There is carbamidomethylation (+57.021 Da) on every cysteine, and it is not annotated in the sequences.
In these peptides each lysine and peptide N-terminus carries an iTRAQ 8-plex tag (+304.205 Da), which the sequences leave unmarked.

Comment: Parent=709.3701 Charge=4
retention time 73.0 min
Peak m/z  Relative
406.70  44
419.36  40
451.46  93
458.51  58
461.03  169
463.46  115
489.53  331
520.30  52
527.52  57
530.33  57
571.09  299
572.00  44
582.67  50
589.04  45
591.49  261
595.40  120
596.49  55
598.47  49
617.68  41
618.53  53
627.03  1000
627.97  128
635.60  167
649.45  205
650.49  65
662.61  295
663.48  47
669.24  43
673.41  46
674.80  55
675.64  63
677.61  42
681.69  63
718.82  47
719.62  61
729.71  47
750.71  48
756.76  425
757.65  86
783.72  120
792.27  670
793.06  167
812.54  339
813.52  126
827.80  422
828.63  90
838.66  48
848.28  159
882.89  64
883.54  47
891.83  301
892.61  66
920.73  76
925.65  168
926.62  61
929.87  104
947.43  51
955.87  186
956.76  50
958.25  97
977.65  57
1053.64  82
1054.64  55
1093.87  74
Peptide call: NTEYLQQAALEEYGPDLHVALR (0.99)
Mods: only the fixed ones
Chemical formula: C119[13C]7H196N33[15N]O40
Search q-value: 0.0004
Residues whose order the peaks leave open: L10-E11, P15-L17, V19-R22
Peaks accounted for: [(458.51, "y4"), (595.40, "y5"), (977.65, "y9"), (489.53, "y9++"), (571.09, "y10++"), (635.60, "y11++"), (756.76, "y13++"), (792.27, "y14++"), (827.80, "y15++"), (891.83, "y16++"), (955.87, "y17++"), (1093.87, "y19++"), (419.36, "b1"), (520.30, "b2"), (649.45, "b3"), (812.54, "b4"), (925.65, "b5"), (463.46, "b5++"), (1053.64, "b6"), (591.49, "b7++"), (662.61, "b9++"), (783.72, "b11++"), (848.28, "b12++"), (929.87, "b13++"), (958.25, "b14++"), (596.49, "y5 isotope"), (650.49, "b3 isotope"), (813.52, "b4 isotope"), (926.62, "b5 isotope"), (1054.64, "b6 isotope")]

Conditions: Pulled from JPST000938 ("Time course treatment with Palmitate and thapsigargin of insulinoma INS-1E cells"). The sample originates from Rattus rattus. The proteins had been digested by trypsin. Instrument: LTQ Orbitrap Velos; fragmentation: CID. Fragment m/z values are accurate only to about 0.5.